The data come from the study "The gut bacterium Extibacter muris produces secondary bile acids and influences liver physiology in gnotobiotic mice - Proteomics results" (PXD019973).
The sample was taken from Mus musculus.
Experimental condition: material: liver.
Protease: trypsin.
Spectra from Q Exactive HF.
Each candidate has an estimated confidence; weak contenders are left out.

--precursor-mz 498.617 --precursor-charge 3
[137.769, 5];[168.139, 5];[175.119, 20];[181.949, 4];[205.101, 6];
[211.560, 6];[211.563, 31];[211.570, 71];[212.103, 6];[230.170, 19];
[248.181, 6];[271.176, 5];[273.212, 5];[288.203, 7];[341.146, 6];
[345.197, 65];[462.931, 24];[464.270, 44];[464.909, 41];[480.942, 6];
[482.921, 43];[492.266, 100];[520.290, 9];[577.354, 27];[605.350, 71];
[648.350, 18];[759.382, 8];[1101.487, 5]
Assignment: (tmt)-DFLLQQTMLR
Match confidence: 99%
Chemical formula: C64[13C]4H113N16[15N]O18S
Matched intensity: 59%
Bond coverage: 7 of 9
Taxon: Mus musculus
Measured neutral mass: 1492.829 Da
Order not shown by the fragments: L4-Q5, T7-M8
Identified fragments: 175.119 y1 +R, 288.203 y2 +L, 520.290 y4 +TM, 648.350 y5 +Q, 345.197 b1 +(tmt)-D, 492.266 b2 +F, 605.350 b3 +L, 271.176 y2-17, 759.382 y6-17, 464.270 a2, 577.354 a3, 230.170 intact tag